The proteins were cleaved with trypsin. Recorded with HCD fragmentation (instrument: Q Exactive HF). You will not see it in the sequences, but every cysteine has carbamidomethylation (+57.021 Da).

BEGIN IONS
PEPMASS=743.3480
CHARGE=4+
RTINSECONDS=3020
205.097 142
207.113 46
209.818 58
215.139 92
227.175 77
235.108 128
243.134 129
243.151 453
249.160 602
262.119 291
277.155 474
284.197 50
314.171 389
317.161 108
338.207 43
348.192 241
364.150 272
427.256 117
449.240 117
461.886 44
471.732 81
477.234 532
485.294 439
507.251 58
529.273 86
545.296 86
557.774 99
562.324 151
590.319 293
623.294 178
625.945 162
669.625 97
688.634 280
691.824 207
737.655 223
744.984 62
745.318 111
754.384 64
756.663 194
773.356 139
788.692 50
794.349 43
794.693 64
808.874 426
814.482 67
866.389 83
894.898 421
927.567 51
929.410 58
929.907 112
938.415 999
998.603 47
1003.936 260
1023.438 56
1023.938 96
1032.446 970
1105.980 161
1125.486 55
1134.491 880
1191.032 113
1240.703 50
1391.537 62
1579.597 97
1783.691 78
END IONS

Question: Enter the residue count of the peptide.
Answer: The peptide is 27 residues long.

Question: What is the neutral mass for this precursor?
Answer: Mass (neutral) 2969.363 Da, computed as (m/z − 1.00728) × 4.

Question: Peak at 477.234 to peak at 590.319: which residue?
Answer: The two peaks differ by 113.085; this matches leucine or isoleucine (L/I), residue mass 113.084.

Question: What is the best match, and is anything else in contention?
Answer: {"IYAELIGFGMSGDAYHMTAPNMDGPRR": "99%"}

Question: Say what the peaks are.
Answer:
y4: 485.294
y4++: 243.151
y8++: 471.732
y9++: 507.251
y10++: 557.774
y11++: 623.294
y12++: 691.824
y13++: 773.356
y14++: 808.874
y15++: 866.389
y16++: 894.898
y17++: 938.415
y17+++: 625.945
y18++: 1003.936
y18+++: 669.625
y19++: 1032.446
y19+++: 688.634
y20++: 1105.980
y20+++: 737.655
y21++: 1134.491
y21+++: 756.663
y22++: 1191.032
b2: 277.155
b3: 348.192
b4: 477.234
b5: 590.319
y17-H2O++: 929.410
y17-NH3++: 929.907
y19-H2O++: 1023.438
y19-NH3++: 1023.938
y21-H2O++: 1125.486
a2: 249.160
a4: 449.240
a5: 562.324
internal-GF: 205.097
internal-YA-CO: 207.113
internal-EL-CO: 215.139
internal-LI: 227.175
internal-YA: 235.108
internal-EL: 243.134
internal-GFG: 262.119
internal-LIG: 284.197
internal-AEL: 314.171
internal-YAE: 364.150
internal-AELI: 427.256

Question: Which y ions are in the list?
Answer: y4, y8, y9, y10, y11, y12, y13, y14, y15, y16, y17, y18, y19, y20, y21 and y22.